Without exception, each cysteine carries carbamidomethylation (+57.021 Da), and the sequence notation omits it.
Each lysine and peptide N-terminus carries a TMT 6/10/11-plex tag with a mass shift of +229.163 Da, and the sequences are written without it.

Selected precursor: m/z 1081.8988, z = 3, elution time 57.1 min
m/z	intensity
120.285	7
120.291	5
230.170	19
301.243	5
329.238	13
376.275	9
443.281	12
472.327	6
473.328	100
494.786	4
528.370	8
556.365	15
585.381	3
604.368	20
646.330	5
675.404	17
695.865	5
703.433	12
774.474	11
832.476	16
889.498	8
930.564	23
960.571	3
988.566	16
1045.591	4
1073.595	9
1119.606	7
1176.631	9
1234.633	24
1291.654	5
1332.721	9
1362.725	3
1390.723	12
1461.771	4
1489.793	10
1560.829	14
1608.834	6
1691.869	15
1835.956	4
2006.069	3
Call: DIM[Oxidation]SSPAFSIAPTDTVESAALFLEEK
Conf.: uncertain, 60%
Precursor neutral mass: 3242.675 Da
Ions assigned: 376.275 [y1], 230.170 [whole tag]
Apparently also in the isolation window: VNIFEGVMDGVVAMPK, 2+, precursor 1082.60. Ions: 443.281 [b2], 473.328 [y2], 556.365 [b3], 604.368 [y3], 675.404 [y4], 703.433 [b4], 774.474 [y5], 832.476 [b5], 889.498 [b6], 930.564 [y7], 988.566 [b7], 1045.591 [y8], 1119.606 [b8], 1176.631 [y9], 1234.633 [b9], 1291.654 [b10], 1332.721 [y11], 1390.723 [b11], 1461.771 [y12], 1489.793 [b12], 1560.829 [b13], 1608.834 [y13], 1691.869 [b14], 1835.956 [y15]

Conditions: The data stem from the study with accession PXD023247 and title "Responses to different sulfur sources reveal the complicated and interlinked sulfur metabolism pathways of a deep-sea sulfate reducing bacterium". Taxon: Oceanidesulfovibrio marinus. The sample: run type: fraction series; strain: CS1; material: cells. Proteolysis: trypsin. Mass spectrometer Q Exactive Plus, fragmentation HCD.